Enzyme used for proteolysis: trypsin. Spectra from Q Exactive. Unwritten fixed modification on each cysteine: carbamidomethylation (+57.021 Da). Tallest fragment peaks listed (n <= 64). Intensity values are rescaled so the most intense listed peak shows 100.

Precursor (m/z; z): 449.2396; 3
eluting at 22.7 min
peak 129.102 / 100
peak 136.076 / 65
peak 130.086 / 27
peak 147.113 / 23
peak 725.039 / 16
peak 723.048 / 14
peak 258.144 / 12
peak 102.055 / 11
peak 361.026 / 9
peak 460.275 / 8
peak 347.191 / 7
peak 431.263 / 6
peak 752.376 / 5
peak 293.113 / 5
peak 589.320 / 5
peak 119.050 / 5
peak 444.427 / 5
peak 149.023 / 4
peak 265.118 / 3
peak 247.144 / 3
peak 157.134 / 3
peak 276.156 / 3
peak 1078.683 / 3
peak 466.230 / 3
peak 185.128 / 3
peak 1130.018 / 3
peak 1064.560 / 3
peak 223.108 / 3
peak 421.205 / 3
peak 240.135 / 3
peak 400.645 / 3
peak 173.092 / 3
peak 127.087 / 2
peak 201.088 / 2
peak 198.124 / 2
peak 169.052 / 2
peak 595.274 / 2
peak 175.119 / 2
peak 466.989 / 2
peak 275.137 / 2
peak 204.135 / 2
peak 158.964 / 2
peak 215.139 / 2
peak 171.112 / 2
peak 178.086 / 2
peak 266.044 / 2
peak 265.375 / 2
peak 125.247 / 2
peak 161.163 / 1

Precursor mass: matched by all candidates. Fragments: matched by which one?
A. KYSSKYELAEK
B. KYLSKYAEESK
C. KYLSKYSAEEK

A, i.e. KYSSKYELAEK.

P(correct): 99%
Peak annotations: imm(E) = 102.055, y1-H2O = 129.102, y1-NH3 = 130.086, imm(Y) = 136.076, y1 = 147.113, y2-H2O = 258.144, b2-NH3 = 275.137, y2 = 276.156, y3 = 347.191, internal-KYE = 421.205, y4 = 460.275, b4 = 466.230, y5 = 589.320, y6 = 752.376